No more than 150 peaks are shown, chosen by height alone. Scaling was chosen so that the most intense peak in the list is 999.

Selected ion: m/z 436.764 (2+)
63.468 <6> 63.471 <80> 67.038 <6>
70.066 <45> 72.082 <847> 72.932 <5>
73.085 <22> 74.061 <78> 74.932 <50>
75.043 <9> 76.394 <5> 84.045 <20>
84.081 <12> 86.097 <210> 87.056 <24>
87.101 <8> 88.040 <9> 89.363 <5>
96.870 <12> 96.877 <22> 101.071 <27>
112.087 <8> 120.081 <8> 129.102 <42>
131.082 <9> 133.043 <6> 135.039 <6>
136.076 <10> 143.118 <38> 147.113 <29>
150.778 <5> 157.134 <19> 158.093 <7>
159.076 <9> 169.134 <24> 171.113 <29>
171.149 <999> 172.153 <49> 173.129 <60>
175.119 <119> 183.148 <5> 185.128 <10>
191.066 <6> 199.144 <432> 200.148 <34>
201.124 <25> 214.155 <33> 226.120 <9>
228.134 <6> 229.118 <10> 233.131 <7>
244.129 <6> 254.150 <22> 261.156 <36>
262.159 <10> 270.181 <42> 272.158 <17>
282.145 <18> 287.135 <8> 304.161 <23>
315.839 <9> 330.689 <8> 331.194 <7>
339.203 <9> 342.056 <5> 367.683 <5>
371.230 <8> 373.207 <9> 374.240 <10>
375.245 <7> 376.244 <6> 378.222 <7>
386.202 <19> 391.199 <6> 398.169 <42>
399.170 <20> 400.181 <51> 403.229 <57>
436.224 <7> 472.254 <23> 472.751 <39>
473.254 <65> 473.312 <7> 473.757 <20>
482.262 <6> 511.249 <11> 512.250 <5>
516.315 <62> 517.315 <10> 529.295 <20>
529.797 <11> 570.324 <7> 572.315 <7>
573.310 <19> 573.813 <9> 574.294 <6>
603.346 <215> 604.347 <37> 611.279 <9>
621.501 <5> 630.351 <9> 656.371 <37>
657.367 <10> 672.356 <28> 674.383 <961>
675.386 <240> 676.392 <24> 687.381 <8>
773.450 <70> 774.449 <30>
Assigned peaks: 175.119 [y1 +R] | 304.161 [y2 +E] | 403.229 [y3 +V] | 516.315 [y4 +I] | 603.346 [y5 +S] | 674.383 [y6 +A] | 773.450 [y7 +V] | 199.144 [b2 +VV] | 270.181 [b3 +A] | 158.093 [y1-NH3] | 287.135 [y2-NH3] | 386.202 [y3-NH3] | 656.371 [y6-H2O] | 378.222 [y7-H2O++] | 339.203 [b4-H2O] | 171.149 [a2] | 131.082 [int(AS-CO)] | 143.118 [int(VA-CO)] | 159.076 [int(AS)] | 171.113 [int(VA)] | 173.129 [int(SI-CO)] | 201.124 [int(SI)] | 229.118 [int(VE)] | 371.230 [int(VASI)] | 72.082 [imm(V)] | 84.045 [imm(E-H2O)] | 86.097 [imm(L/I)] | 112.087 [imm(R-NH3)] | 73.085 [imm(V) M+1] | 87.101 [imm(L/I) M+1] | 172.153 [a2 M+1] | 200.148 [b2 M+1] | 517.315 [y4 M+1] | 604.347 [y5 M+1] | 675.386 [y6 M+1] | 676.392 [y6 M+2] | 774.449 [y7 M+1]
Best candidate: VVASIVER [almost certain, 99%]
PTMs: none; Formula: C38H69N11O12; Share of listed intensity explained: 79%; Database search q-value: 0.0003

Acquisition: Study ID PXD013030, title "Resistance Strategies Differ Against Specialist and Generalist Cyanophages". Experimental condition: organism: Synechococcus; treatment: cyanophage infection. The proteins underwent trypsin digestion. Peptides were fragmented with HCD and the spectra were recorded on Q Exactive.